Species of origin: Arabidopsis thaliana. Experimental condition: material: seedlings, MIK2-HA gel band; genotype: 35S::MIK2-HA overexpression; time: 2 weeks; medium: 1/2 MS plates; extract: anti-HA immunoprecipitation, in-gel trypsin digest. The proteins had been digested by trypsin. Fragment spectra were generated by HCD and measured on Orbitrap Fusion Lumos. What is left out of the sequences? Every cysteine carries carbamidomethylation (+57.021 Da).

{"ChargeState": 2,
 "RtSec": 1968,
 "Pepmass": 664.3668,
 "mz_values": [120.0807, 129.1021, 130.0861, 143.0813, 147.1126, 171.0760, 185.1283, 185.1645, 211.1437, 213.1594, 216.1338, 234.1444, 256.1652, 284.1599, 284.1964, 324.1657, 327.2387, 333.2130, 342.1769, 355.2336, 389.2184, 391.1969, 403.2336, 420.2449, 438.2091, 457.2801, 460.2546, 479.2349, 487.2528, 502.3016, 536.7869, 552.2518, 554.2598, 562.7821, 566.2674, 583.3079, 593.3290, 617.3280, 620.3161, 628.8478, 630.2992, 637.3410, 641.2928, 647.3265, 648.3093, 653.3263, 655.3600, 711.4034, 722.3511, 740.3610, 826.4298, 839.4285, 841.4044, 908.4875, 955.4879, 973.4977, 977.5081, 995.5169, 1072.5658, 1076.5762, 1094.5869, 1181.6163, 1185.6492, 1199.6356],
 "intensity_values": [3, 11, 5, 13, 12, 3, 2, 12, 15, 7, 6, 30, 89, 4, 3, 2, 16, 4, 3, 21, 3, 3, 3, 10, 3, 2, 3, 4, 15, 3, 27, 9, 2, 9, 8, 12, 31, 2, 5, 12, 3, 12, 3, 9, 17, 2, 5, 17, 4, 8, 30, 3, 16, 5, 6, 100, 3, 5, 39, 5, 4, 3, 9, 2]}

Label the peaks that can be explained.
y1 +K = 147.1126, y2 +S = 234.1444, y3 +V = 333.2130, y4 +S = 420.2449, y5 +Y = 583.3079, y6 +K = 711.4034, y7 +D = 826.4298, y8 +F = 973.4977, y8^2 = 487.2528, y9 +V = 1072.5658, y9^2 = 536.7869, y10 +L = 1185.6492, y10^2 = 593.3290, y11^2 +A = 628.8478, b2 +AA = 143.0813, b3 +L = 256.1652, b4 +V = 355.2336, b5 +F = 502.3016, b6 +D = 617.3280, b8 +KY = 908.4875, b9 +S = 995.5169, b10 +V = 1094.5869, b11 +S = 1181.6163, y1-H2O = 129.1021, y1-NH3 = 130.0861, y2-H2O = 216.1338, y8-H2O = 955.4879, b9-H2O = 977.5081, b10-H2O = 1076.5762, a4 = 327.2387, prec-H2O^2 = 655.3600, AL internal = 185.1283, LV-CO internal = 185.1645, LV internal = 213.1594, ALV internal = 284.1964, FDK internal = 391.1969, FDKY internal = 554.2598, immonium F = 120.0807

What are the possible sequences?
AALVFDKYSVSK
Confidence in the match: secure

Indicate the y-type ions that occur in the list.
y1, y2, y3, y4, y5, y6, y7, y8, y9, y10 and y11.

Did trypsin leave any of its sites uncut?
1 skipped, after K7.